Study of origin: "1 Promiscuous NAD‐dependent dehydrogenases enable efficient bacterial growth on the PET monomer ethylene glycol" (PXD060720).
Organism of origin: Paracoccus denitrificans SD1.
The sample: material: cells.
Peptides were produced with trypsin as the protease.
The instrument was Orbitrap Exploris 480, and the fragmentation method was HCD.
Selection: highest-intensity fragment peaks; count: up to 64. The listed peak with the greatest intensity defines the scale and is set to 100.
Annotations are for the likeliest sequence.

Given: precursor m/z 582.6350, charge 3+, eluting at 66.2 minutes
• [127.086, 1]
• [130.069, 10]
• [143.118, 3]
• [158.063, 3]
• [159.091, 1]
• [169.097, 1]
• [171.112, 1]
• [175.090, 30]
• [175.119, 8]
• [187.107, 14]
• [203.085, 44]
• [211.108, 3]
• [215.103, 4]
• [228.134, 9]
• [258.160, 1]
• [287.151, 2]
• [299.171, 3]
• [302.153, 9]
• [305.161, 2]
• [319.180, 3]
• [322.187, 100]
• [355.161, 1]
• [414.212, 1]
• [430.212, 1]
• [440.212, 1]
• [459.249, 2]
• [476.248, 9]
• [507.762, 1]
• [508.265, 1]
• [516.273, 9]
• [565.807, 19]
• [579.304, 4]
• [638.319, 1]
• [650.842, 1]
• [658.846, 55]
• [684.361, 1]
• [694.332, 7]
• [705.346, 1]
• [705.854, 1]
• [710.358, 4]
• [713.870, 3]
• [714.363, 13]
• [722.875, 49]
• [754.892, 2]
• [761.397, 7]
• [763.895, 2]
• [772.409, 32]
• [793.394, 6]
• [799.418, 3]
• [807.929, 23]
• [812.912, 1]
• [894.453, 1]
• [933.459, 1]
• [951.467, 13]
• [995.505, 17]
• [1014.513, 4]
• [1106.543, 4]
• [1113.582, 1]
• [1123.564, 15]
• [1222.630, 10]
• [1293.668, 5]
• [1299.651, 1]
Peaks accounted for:
- 175.119: y1
- 322.187: y2
- 761.397: y6
- 459.249: y7 2+
- 516.273: y8 2+
- 565.807: y9 2+
- 658.846: y10 2+
- 722.875: y11 2+
- 772.409: y12 2+
- 807.929: y13 2+
- 203.085: b2
- 302.153: b3
- 430.212: b4
- 305.161: y2-NH3
- 1014.513: y8-NH3
- 507.762: y8-NH3 2+
- 1113.582: y9-NH3
- 1299.651: y10-NH3
- 713.870: y11-H2O 2+
- 714.363: y11-NH3 2+
- 763.895: y12-NH3 2+
- 799.418: y13-NH3 2+
- 175.090: a2
- 143.118: internal-AV-CO
- 171.112: internal-AV
- 228.134: internal-VQ
- 299.171: internal-AVQ
- 414.212: internal-VQW
- 440.212: internal-PNLD
- 159.091: Imm-W
Plausible peptides:
1. MAVQWVNRPNLDFR 99%
Modifications: none
Chemical formula: C78H120N24O20S
Calculated mass: 1744.8831 Da
Bonds covered: 10 of 13
From protein: Multifunctional fusion protein (cysC, A1BAB6)
Location: 253-266
Species: Paracoccus denitrificans
Residues the ladder does not order: P9-D12
Further peaks fit a co-eluting peptide: DVGTVDAFWR, 2+, precursor 583.29. Ions: b2 215.103, y3 508.265, y4 579.304, y5 694.332, y6 793.394, y8 951.467